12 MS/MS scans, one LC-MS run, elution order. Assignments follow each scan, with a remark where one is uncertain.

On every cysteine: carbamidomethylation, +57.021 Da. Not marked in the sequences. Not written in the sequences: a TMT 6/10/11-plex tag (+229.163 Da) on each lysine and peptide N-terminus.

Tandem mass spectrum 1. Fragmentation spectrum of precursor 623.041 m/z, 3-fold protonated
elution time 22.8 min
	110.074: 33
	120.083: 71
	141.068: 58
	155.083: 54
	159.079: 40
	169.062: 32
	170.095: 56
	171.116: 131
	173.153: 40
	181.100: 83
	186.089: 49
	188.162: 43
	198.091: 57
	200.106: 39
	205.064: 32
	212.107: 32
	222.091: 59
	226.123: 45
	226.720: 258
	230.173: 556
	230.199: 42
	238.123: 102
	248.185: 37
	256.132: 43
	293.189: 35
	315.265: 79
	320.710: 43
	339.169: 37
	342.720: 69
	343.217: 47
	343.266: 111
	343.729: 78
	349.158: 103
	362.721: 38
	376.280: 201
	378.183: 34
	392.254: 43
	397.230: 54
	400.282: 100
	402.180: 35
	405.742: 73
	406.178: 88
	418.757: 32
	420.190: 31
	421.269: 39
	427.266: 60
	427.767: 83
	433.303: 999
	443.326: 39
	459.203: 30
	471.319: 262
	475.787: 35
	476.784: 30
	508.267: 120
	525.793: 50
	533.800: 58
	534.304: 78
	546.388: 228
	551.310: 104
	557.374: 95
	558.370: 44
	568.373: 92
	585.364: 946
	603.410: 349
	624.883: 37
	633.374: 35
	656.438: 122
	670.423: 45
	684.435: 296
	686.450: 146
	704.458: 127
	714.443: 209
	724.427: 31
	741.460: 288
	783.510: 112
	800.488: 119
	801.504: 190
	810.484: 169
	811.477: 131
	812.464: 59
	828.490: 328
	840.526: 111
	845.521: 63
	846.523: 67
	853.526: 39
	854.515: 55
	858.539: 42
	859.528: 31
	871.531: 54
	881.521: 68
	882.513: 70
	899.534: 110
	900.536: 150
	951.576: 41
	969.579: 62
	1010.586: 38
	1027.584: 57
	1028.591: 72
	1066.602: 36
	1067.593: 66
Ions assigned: no ion series assigned
Leading candidate: no reliable match

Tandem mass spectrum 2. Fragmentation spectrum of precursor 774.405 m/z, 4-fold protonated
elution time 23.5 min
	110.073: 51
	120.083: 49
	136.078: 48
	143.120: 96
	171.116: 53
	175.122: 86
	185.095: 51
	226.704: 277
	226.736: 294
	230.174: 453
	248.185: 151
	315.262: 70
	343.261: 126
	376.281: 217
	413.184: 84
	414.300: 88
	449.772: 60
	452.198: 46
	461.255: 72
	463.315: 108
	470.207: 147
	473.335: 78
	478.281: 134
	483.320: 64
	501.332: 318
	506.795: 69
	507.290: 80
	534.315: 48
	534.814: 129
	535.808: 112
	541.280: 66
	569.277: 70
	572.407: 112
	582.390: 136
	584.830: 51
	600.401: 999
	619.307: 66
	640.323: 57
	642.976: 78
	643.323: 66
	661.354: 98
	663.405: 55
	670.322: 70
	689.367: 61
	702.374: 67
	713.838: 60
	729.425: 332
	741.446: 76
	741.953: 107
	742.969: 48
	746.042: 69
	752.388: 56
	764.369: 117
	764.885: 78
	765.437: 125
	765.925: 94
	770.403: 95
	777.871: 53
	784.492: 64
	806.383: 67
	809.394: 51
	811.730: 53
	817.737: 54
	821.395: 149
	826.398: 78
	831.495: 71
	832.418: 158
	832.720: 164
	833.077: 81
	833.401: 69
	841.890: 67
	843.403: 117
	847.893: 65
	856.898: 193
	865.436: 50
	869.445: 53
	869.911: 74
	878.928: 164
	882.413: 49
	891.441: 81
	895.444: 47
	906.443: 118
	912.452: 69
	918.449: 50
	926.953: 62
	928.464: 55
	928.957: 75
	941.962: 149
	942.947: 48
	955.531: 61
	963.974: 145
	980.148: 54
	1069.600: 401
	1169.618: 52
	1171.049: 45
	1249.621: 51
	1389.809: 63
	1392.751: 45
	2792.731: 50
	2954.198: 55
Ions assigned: 376.281 is y1; 463.315 is y2; 869.445 is y6; 670.322 is y14^2+; 713.838 is y15^2+; 764.369 is y16^2+; 843.403 is y18^2+; 878.928 is y19^2+; 928.464 is y20^2+; 963.974 is y21^2+; 343.261 is b1; 414.300 is b2; 501.332 is b3; 600.401 is b4; 784.492 is b6; 1069.600 is b11; 869.911 is y19-H2O^2+; 483.320 is b3-H2O; 582.390 is b4-H2O; 315.262 is a1; 473.335 is a3; 572.407 is a4; 413.184 is internal-PSGGGG; 230.174 is tag ion; 928.957 is y20^2+ M+1
Leading candidate: LASVPSGGGGGVAVASATSGGGGGGGAPAAESK + a calcium ion in place of two protons (+37.947 Da) (site open)
Confidence: strong
Lower-ranked matches: -

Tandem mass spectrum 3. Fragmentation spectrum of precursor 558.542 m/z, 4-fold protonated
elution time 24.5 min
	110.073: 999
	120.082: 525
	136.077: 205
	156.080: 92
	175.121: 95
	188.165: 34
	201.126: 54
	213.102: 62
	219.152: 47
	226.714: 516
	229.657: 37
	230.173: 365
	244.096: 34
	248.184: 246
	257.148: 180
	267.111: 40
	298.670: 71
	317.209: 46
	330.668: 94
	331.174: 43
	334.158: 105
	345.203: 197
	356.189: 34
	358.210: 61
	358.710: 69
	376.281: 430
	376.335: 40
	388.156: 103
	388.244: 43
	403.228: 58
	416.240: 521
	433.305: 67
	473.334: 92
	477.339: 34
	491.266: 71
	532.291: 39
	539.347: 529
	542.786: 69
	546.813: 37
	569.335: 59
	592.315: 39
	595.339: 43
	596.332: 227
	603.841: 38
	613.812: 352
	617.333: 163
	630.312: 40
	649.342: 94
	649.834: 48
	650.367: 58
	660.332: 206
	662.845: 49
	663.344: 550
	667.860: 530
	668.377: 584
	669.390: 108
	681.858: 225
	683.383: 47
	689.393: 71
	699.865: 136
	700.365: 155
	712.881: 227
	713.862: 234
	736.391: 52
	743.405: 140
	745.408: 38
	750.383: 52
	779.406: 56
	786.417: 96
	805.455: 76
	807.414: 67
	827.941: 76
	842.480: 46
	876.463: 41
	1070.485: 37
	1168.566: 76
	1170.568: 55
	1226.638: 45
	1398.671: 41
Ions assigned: 376.281 is y1; 539.347 is y2; 805.455 is y4; 403.228 is y4^2+; 613.812 is y8^2+; 663.344 is y9^2+; 712.881 is y10^2+; 786.417 is y11^2+; 345.203 is b1; 416.240 is b2; 660.332 is b4; 807.414 is b5; 596.332 is b4-CH4SO; 743.405 is b5-CH4SO; 842.480 is b6-CH4SO; 317.209 is a1; 388.244 is a2; 779.406 is a5; 267.111 is internal-HE; 110.073 is imm H; 120.082 is imm F; 136.077 is imm Y; 230.173 is tag ion
Leading candidate: DAPM(+15.99)FVVGVNEHEYK with a sodium ion in place of a proton (+21.982 Da); the site is not settled
Confidence: strong
Lower-ranked matches: -

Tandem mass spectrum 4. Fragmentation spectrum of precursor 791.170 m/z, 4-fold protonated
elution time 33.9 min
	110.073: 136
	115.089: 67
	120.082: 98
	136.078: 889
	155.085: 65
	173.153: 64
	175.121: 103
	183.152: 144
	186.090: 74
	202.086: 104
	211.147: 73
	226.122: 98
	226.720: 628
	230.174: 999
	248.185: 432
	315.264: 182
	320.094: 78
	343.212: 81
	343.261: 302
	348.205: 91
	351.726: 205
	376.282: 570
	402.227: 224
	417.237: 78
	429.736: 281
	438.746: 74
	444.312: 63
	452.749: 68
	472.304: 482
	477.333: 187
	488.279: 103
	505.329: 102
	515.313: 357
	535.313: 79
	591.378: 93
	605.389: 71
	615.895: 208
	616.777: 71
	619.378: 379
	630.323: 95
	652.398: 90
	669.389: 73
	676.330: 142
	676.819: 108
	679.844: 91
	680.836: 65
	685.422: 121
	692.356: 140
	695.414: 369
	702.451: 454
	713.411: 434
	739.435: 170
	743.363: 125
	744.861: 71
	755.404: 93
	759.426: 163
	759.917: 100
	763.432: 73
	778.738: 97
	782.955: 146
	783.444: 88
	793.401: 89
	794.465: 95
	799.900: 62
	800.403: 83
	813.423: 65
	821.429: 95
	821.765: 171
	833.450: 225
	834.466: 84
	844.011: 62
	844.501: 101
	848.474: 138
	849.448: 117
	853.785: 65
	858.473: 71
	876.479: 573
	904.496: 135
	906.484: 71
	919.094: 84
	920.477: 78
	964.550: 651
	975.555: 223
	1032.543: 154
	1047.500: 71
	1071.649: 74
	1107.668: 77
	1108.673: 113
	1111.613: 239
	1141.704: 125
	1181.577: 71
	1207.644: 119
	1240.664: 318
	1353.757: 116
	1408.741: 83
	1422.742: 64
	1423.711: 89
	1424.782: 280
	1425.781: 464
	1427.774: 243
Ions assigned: 376.282 is y1; 477.333 is y2; 605.389 is y3; 702.451 is y4; 351.726 is y4^2+; 417.237 is y5^2+; 1408.741 is y26^2+; 833.450 is b6; 904.496 is b7; 1032.543 is b8; 685.422 is y4-NH3; 343.212 is y4-NH3^2+; 1424.782 is y12-H2O; 1425.781 is y12-NH3; 230.174 is tag ion; 834.466 is b6 M+1
Leading candidate: NM(+15.99)ITGAAQMDGGILVVSGPDGPMPQTK selected as M+2
Confidence: strong
Lower-ranked matches: -

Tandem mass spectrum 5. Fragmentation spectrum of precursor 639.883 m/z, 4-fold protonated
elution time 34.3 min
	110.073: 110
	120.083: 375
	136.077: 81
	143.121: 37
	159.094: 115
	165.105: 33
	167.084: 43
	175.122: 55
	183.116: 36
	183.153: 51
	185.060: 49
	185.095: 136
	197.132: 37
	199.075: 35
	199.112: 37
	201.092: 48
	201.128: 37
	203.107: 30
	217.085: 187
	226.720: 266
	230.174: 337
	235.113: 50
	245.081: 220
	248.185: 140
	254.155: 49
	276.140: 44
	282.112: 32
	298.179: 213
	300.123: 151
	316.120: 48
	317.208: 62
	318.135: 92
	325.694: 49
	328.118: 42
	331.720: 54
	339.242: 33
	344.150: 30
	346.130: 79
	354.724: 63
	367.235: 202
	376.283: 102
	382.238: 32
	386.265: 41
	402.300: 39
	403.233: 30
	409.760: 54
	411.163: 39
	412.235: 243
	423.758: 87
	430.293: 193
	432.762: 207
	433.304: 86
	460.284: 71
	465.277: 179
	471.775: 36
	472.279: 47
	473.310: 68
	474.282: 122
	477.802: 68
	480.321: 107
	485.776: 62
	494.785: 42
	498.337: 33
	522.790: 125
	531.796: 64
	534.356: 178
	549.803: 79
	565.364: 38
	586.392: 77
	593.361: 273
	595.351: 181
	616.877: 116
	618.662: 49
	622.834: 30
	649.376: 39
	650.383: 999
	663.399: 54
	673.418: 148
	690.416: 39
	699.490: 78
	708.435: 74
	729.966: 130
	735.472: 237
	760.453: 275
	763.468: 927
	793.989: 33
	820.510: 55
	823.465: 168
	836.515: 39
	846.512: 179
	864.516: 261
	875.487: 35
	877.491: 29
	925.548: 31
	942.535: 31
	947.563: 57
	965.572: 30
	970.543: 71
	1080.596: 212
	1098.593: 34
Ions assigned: 376.283 is y1; 433.304 is y2; 534.356 is y3; 663.399 is y4; 760.453 is y5; 875.487 is y6; 616.877 is y7^2+; 673.418 is y8^2+; 729.966 is y9^2+; 793.989 is y10^2+; 367.235 is b1; 480.321 is b2; 595.351 is b3; 298.179 is b3^2+; 708.435 is b4; 354.724 is b4^2+; 823.465 is b5; 412.235 is b5^2+; 970.543 is b6; 485.776 is b6^2+; 1098.593 is b7; 549.803 is b7^2+; 947.563 is b12^2+; 690.416 is b4-H2O; 403.233 is b5-H2O^2+; 1080.596 is b7-H2O; 339.242 is a1; 942.535 is a6; 344.150 is internal-N(+0.98)LD; 586.392 is internal-IKD; 110.073 is imm H; 120.083 is imm F; 230.174 is tag ion
Leading candidate: HLN(+0.98)LDFQLIKDPETGK
Confidence: very strong
Lower-ranked matches: -

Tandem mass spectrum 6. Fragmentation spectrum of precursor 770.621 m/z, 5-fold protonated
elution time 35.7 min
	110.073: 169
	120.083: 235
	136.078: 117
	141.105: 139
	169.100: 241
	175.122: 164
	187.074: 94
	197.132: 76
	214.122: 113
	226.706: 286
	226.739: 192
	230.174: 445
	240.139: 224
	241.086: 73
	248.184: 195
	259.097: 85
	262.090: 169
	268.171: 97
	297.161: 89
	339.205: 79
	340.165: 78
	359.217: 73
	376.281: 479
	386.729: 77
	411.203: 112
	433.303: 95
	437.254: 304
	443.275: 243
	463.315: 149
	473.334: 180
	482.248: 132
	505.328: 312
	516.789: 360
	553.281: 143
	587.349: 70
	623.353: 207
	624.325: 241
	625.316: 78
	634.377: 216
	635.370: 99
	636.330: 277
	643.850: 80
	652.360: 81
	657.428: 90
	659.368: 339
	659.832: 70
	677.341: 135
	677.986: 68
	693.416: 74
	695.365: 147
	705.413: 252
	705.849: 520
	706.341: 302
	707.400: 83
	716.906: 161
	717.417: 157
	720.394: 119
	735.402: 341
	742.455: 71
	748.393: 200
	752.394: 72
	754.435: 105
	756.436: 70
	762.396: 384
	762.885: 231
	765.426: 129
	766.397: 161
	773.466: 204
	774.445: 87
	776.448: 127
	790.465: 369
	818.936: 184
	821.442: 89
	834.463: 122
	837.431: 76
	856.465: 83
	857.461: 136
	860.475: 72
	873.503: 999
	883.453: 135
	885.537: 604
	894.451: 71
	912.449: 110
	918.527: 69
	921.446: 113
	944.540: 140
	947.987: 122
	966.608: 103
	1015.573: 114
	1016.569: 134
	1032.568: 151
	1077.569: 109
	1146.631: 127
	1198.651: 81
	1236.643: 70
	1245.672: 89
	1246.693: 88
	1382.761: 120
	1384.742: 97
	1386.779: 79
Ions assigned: 376.281 is y1; 505.328 is y2; 634.377 is y3; 705.413 is y4; 776.448 is y5; 873.503 is y6; 437.254 is y6^2+; 944.540 is y7; 1015.573 is y8; 659.368 is b4; 885.537 is b6; 1032.568 is b7; 1146.631 is b8; 1245.672 is b9; 856.465 is y6-NH3; 754.435 is b5-H2O; 214.122 is internal-AAA; 240.139 is internal-AAP; 268.171 is internal-APV; 297.161 is internal-PAAG; 339.205 is internal-APVA; 411.203 is internal-PAAGGG; 230.174 is tag ion; 635.370 is y3 M+1; 857.461 is y6-NH3 M+1; 1016.569 is y8 M+1; 1246.693 is b9 M+1
Leading candidate: NVTDLIM(+15.99)NVGAGGGGGAPVAAAAPAAGGGAAAAAPAAEEK selected as M+1
Confidence: strong
Lower-ranked matches: -

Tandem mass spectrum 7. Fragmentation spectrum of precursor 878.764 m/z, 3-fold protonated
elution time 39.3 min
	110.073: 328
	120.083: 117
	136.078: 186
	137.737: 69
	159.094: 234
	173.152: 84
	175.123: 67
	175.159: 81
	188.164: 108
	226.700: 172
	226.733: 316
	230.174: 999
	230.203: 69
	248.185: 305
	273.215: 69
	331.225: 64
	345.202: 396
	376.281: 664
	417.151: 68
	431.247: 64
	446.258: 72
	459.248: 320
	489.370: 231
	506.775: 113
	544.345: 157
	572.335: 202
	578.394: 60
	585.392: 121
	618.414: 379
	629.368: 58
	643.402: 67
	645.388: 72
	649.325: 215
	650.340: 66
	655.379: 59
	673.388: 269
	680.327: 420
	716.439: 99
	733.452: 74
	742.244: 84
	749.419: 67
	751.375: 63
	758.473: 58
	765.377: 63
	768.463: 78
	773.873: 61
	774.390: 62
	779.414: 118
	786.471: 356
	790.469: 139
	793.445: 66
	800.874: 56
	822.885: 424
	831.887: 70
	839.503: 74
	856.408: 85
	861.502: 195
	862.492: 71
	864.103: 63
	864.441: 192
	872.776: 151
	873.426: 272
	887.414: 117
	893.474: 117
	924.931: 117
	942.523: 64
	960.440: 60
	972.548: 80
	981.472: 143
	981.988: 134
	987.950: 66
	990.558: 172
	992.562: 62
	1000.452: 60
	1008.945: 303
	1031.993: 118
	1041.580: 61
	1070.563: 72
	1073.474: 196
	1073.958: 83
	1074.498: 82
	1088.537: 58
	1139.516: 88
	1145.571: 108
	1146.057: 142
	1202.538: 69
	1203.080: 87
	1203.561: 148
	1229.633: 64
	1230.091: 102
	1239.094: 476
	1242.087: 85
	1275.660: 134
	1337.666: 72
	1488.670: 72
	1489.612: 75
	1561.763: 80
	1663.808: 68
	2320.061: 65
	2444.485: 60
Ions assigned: 376.281 is y1; 489.370 is y2; 618.414 is y3; 733.452 is y4; 790.469 is y5; 861.502 is y6; 431.247 is y6^2+; 990.558 is y7; 1337.666 is y10; 831.887 is y13^2+; 924.931 is y14^2+; 981.472 is y15^2+; 1031.993 is y16^2+; 1088.537 is y17^2+; 1145.571 is y18^2+; 345.202 is b1; 459.248 is b2; 572.335 is b3; 673.388 is b4; 786.471 is b5; 972.548 is b6; 822.885 is y13-H2O^2+; 655.379 is b4-H2O; 768.463 is b5-H2O; 544.345 is a3; 645.388 is a4; 758.473 is a5; 872.776 is p-H2O^3+; 159.094 is imm W; 230.174 is tag ion; 862.492 is y6 M+1; 981.988 is y15^2+ M+1; 1146.057 is y18^2+ M+1
Leading candidate: DNLTLWTSDMTDEAGDEIK + a sodium ion in place of a proton (+21.982 Da) (site open)
Confidence: strong
Lower-ranked matches: -

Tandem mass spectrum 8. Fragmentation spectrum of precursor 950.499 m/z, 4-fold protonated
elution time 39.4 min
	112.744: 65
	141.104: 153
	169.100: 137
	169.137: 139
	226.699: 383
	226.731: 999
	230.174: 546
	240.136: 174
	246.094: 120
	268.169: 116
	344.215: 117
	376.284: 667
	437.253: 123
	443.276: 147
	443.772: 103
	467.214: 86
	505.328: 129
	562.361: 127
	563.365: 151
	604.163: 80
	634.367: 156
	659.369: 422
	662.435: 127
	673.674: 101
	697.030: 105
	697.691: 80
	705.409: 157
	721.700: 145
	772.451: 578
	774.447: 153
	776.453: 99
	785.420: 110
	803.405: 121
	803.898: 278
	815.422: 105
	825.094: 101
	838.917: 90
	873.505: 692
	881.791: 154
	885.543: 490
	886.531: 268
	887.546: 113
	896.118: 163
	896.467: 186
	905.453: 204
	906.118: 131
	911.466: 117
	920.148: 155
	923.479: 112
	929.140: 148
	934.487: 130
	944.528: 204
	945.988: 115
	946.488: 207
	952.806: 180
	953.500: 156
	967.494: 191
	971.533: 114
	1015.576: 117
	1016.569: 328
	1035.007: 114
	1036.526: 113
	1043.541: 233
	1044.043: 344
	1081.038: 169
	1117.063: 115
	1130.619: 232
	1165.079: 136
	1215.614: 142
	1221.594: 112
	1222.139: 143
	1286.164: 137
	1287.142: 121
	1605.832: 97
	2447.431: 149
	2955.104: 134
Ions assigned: no ion series assigned
Leading candidate: unidentified

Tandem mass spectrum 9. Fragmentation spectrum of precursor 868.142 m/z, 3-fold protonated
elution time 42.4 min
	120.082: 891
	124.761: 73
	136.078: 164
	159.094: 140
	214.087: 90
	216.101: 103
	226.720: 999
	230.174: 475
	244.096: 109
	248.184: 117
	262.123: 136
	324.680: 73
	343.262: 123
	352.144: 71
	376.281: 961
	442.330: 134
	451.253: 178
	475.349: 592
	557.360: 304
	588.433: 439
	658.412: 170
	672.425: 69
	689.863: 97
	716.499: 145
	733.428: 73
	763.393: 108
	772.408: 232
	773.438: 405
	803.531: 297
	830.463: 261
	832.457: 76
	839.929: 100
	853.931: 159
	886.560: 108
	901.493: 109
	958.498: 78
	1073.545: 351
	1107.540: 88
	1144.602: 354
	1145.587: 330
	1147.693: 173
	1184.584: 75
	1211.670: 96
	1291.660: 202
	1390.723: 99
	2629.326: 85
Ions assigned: 376.281 is y1; 475.349 is y2; 588.433 is y3; 716.499 is y4; 803.531 is y5; 1211.670 is y9; 343.262 is b1; 442.330 is b2; 557.360 is b3; 658.412 is b4; 773.438 is b5; 830.463 is b6; 901.493 is b7; 958.498 is b8; 1073.545 is b9; 1144.602 is b10; 1291.660 is b11; 1390.723 is b12; 886.560 is y6-CH4SO; 1147.693 is y9-CH4SO; 216.101 is internal-SQ; 244.096 is internal-N(+0.98)GA; 262.123 is internal-GGF; 352.144 is internal-GFM(+15.99); 120.082 is imm F; 230.174 is tag ion; 1145.587 is b10 M+1
Leading candidate: LVDTN(+0.98)GAGDAFVGGFM(+15.99)SQLVK selected as M+1
Confidence: strong
Lower-ranked matches: -

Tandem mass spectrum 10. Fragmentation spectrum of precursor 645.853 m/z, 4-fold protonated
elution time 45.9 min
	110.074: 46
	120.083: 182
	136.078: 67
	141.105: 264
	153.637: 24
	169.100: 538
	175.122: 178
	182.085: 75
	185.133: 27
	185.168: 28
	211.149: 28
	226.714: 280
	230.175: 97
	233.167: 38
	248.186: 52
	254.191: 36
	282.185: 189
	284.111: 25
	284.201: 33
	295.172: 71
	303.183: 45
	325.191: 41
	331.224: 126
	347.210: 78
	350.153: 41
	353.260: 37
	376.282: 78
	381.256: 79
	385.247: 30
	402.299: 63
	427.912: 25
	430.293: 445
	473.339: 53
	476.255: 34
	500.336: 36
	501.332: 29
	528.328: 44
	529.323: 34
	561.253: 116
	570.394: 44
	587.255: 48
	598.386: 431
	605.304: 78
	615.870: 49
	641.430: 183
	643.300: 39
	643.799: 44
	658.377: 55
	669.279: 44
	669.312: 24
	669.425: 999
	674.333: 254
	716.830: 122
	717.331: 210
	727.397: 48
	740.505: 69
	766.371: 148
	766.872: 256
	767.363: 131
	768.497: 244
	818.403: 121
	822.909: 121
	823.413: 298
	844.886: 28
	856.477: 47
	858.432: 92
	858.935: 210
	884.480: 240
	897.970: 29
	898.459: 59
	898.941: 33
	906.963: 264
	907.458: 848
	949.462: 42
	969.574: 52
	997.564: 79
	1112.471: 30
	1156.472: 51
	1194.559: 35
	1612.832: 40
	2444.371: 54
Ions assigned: 175.122 is y1; 347.210 is y3; 476.255 is y4; 605.304 is y5; 643.300 is y12^2+; 716.830 is y13^2+; 766.371 is y14^2+; 822.909 is y15^2+; 858.432 is y16^2+; 906.963 is y17^2+; 331.224 is b1; 430.293 is b2; 598.386 is b4; 669.425 is b5; 768.497 is b6; 402.299 is a2; 570.394 is a4; 641.430 is a5; 740.505 is a6; 282.185 is internal-PAI; 284.201 is internal-AIV; 381.256 is internal-VPAI; 528.328 is internal-PAIVF; 120.083 is imm F; 230.175 is tag ion; 643.799 is y12^2+ M+1; 717.331 is y13^2+ M+1; 766.872 is y14^2+ M+1; 767.363 is y14^2+ M+2
Leading candidate: TVPAAVPAIVFLSGGQSEEEATR, carrying a sodium ion in place of a proton (+21.982 Da) at an undetermined site
Confidence: strong
Lower-ranked matches: -

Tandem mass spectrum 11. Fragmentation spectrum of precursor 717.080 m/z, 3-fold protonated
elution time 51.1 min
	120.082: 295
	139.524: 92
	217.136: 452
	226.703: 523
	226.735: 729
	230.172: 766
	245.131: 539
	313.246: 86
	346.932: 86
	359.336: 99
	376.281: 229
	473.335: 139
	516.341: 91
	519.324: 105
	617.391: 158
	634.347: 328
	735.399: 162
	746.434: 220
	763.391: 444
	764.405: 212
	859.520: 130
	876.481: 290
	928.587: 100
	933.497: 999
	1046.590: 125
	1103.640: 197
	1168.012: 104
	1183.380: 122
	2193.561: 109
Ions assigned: 376.281 is y1; 516.341 is y3; 617.391 is y4; 746.434 is y5; 859.520 is y6; 1103.640 is y8; 519.324 is b3; 634.347 is b4; 763.391 is b5; 876.481 is b6; 933.497 is b7; 1046.590 is b8; 735.399 is a5; 217.136 is internal-PF-CO; 245.131 is internal-PF; 120.082 is imm F; 230.172 is tag ion; 764.405 is b5 M+1
Leading candidate: AFADELGIPFLETS(-18.01)AK
Confidence: moderate
Lower-ranked matches: AFADELGIPFLET(-18.01)SAK [very weak]

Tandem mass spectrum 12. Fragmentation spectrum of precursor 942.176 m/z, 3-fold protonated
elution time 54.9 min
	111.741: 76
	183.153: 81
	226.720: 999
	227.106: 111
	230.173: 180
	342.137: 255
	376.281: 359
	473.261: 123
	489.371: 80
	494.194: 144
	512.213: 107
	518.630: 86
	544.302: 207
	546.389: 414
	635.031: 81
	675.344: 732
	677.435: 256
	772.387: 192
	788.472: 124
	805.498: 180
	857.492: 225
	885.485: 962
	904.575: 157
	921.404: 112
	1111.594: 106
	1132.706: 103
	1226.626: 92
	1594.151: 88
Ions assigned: 376.281 is y1; 489.371 is y2; 546.389 is y3; 677.435 is y4; 805.498 is y5; 904.575 is y6; 1132.706 is y8; 473.261 is b3; 544.302 is b4; 675.344 is b5; 772.387 is b6; 885.485 is b7; 1111.594 is b9; 1226.626 is b10; 788.472 is y5-NH3; 857.492 is a7; 227.106 is internal-PE; 342.137 is internal-PED; 230.173 is tag ion
Leading candidate: GADAMPIPEDSTLYDLVQMGIK selected as M+2
Confidence: very strong
Lower-ranked matches: -

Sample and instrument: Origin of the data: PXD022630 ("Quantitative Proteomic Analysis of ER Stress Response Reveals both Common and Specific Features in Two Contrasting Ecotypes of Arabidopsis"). The sample analysed here came from Arabidopsis thaliana. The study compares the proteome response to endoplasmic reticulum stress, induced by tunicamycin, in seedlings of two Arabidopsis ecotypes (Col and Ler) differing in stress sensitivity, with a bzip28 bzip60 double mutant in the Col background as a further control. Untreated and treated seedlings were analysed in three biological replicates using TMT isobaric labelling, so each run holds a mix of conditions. Experimental condition: material: whole seedlings. Digestion was done with trypsin. The peptide ions were fragmented by HCD; the mass spectrometer was Q Exactive.